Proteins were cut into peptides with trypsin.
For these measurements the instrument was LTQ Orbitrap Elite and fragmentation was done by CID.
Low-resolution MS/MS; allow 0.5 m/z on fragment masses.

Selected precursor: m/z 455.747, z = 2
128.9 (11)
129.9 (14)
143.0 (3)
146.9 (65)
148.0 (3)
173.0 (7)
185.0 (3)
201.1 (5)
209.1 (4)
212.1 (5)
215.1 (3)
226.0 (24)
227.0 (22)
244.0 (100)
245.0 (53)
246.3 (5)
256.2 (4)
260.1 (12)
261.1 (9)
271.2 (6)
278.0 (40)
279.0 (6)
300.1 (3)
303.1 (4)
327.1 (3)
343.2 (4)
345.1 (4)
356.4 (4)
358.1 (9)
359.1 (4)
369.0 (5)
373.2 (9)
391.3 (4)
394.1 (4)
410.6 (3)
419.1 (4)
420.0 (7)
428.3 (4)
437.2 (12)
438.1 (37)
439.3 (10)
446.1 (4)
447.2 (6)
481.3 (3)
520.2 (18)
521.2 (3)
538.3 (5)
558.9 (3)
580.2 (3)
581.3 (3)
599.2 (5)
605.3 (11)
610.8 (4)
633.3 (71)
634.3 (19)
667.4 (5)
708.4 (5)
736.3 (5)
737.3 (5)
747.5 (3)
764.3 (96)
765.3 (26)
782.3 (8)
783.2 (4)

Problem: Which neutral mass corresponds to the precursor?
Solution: 909.479 Da = 2 × (m/z − 1.00728).

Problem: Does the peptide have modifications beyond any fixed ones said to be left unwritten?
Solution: None.

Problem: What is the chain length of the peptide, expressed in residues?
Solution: 7 residues in total.

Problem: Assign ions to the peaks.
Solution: y1 +K 146.9 | y2 +M 278.0 | y3 +L 391.3 | y4 +F 538.3 | y5 +E 667.4 | b2 +SR 244.0 | b4 +EF 520.2 | b5 +L 633.3 | b6 +M 764.3 | y1-H2O 128.9 | y1-NH3 129.9 | y2-H2O 260.1 | b2-H2O 226.0 | a3 345.1 | a5 605.3 | b3 or y3-H2O 373.2 | b5 13C 634.3 | b6 13C 765.3

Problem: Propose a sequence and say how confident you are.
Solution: SREFLMK
Certainty: confident, 99%